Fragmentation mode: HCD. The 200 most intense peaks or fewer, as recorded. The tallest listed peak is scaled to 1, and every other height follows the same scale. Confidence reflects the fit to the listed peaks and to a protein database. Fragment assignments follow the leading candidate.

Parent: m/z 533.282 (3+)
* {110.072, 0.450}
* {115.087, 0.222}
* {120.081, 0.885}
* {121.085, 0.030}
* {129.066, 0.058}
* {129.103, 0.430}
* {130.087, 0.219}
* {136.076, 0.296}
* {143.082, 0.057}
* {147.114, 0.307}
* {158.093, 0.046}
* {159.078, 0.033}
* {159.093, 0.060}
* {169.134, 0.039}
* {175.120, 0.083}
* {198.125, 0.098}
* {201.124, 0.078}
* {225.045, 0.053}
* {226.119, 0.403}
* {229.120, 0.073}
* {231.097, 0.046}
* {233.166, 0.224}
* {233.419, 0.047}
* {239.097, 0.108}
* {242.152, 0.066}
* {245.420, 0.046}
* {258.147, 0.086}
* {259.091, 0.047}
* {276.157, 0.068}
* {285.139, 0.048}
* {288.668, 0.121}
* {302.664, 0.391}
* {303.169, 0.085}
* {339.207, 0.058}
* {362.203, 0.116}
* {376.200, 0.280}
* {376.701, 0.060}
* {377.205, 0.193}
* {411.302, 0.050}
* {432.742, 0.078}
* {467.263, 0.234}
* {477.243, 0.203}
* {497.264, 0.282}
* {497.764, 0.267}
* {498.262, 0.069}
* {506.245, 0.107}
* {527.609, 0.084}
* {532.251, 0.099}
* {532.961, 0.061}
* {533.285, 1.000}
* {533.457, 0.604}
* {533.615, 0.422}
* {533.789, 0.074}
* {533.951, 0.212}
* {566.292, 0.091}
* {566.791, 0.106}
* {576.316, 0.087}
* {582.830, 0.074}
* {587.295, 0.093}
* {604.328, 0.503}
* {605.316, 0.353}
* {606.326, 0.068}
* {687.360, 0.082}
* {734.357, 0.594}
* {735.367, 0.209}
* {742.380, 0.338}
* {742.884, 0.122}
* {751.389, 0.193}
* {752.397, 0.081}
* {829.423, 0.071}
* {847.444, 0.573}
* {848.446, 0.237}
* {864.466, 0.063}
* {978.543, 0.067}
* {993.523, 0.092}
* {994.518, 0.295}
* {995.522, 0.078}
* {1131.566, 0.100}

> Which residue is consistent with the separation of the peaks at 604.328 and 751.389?
The spacing comes out at 147.061. That corresponds to phenylalanine (F), residue mass 147.068.

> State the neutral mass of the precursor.
1596.824 Da. Working: subtract the proton mass 1.00728 from the m/z, then multiply by 3.

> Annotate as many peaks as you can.
110.07 H immonium
120.08 F immonium
121.09 F immonium isotope
129.10 y1-H2O
130.09 y1-NH3
147.11 y1
198.13 a2
201.12 int. EV-CO
226.12 b2
229.12 int. EV
231.10 int. ET
242.15 int. QL
258.15 y2-H2O
276.16 y2
285.14 int. HF
302.66 b5^2+
303.17 b5^2+ isotope
339.21 b3
376.20 b6^2+
376.70 b6^2+ isotope
432.74 b7^2+
467.26 b4
497.26 b8^2+
497.76 b8^2+ isotope
498.26 b8^2+ 2nd isotope
506.25 y4
527.61 parent-NH3^3+
533.29 parent^3+
533.62 parent^3+ isotope
533.95 parent^3+ 2nd isotope
566.29 y9^2+
566.79 y9^2+ isotope
587.30 b5-NH3
604.33 b5
605.32 y5
734.36 y6
735.37 y6 isotope
742.38 y12-NH3^2+
742.88 y12-NH3^2+ isotope
751.39 b6
752.40 b6 isotope
829.42 y7-H2O
847.44 y7
848.45 y7 isotope
864.47 b7
993.52 b8
994.52 y8
995.52 y8 isotope
1131.57 y9

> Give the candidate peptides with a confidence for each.
PQLQHFIEVETQ[Deamidated]K
Estimated probability: 99%

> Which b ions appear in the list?
b2, b3, b4, b5, b6, b7 and b8.